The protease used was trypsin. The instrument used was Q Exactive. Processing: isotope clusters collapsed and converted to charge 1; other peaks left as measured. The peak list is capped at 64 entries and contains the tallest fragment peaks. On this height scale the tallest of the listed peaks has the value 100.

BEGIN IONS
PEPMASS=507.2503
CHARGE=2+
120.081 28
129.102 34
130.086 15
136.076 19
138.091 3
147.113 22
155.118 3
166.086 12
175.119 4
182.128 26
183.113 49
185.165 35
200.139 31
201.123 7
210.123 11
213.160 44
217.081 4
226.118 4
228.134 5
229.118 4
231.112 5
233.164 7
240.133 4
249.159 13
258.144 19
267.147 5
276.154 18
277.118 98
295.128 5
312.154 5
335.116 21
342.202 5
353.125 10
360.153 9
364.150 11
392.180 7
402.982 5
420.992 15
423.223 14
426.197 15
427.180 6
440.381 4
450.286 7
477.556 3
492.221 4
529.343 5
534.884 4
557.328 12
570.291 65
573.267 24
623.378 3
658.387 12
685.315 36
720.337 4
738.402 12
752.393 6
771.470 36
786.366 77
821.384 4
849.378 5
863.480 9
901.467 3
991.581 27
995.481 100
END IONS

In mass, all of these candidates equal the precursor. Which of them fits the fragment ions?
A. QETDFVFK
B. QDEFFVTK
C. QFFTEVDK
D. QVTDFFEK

(D)

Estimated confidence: 0.99
Assigned peaks: y1 +K 147.113 | y2 +E 276.154 | y3 +F 423.223 | y4 +F 570.291 | y5 +D 685.315 | y6 +T 786.366 | b2 +QV 228.134 | y1-H2O 129.102 | y1-NH3 130.086 | y2-H2O 258.144 | b2-H2O 210.123 | b3-NH3 312.154 | b4-H2O 426.197 | b4-NH3 427.180 | b5-H2O 573.267 | b6-H2O 720.337 | b7-H2O 849.378 | a2 200.139 | TDF internal 364.150 | imm. F 120.081